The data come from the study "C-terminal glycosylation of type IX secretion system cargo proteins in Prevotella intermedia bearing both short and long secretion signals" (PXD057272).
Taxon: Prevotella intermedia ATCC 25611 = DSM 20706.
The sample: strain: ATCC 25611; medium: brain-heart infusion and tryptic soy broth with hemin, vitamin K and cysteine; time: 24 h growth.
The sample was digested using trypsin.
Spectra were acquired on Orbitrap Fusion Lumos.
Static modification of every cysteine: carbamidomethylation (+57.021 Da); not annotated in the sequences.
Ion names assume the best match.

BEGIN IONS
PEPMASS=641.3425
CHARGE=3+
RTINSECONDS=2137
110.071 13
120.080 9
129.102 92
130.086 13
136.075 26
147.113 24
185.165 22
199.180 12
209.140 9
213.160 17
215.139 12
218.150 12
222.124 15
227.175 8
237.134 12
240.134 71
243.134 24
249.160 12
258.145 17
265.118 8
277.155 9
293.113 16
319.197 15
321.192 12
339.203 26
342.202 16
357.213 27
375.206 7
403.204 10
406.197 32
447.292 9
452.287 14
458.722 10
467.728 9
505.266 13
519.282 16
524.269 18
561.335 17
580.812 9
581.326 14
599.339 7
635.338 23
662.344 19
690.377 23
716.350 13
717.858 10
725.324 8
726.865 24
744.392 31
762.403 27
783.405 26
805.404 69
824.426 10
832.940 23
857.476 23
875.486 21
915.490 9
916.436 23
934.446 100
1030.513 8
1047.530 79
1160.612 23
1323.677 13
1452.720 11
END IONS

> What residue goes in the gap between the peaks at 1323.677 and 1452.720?
Here the gap is 129.043, a match for glutamate (E) with its residue mass of 129.043.

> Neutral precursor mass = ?
Applying (m/z − 1.00728) × 3 yields 1921.006 Da.

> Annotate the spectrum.
147.11: y1, 218.15: y2, 319.20: y3, 447.29: y4, 561.34: y5, 690.38: y6, 805.40: y7, 403.20: y7^2, 934.45: y8, 467.73: y8^2, 1047.53: y9, 524.27: y9^2, 1160.61: y10, 580.81: y10^2, 1323.68: y11, 662.34: y11^2, 1452.72: y12, 726.87: y12^2, 783.41: y13^2, 832.94: y14^2, 258.15: b2, 357.21: b3, 599.34: b5, 762.40: b6, 875.49: b7, 129.10: y1-H2O, 130.09: y1-NH3, 916.44: y8-H2O, 458.72: y8-H2O^2, 1030.51: y9-NH3, 717.86: y12-H2O^2, 824.43: y14-NH3^2, 240.13: b2-H2O, 339.20: b3-H2O, 452.29: b4-H2O, 581.33: b5-H2O, 744.39: b6-H2O, 857.48: b7-H2O, 635.34: prec-H2O^3, 185.17: VI-CO internal, 199.18: LL-CO internal, 213.16: VI internal, 215.14: IE-CO internal, 227.18: LL internal, 243.13: IE internal, 249.16: YL-CO internal, 265.12: EY-CO internal, 277.16: YL internal, 293.11: EY internal, 342.20: VIE internal, 406.20: IEY internal, 505.27: VIEY internal, 519.28: IEYL internal, 136.08: Imm-Y

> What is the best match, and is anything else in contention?
EKVIEYLLEDENKTAK - 99%

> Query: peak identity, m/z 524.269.
For m/z 524.269, the assignment is y9^2: the last 9 residues (LEDENKTAK), charge 2+.

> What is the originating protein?
Formimidoyltransferase-cyclodeaminase (PI172_0874, A0AAD1F717), residues 356 to 371 (shared; other genes: 2).

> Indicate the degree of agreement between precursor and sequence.
Calculated m/z: 641.3421; error: +0.6 ppm.

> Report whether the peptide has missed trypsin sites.
2, on the C-terminal side of K2 and K13.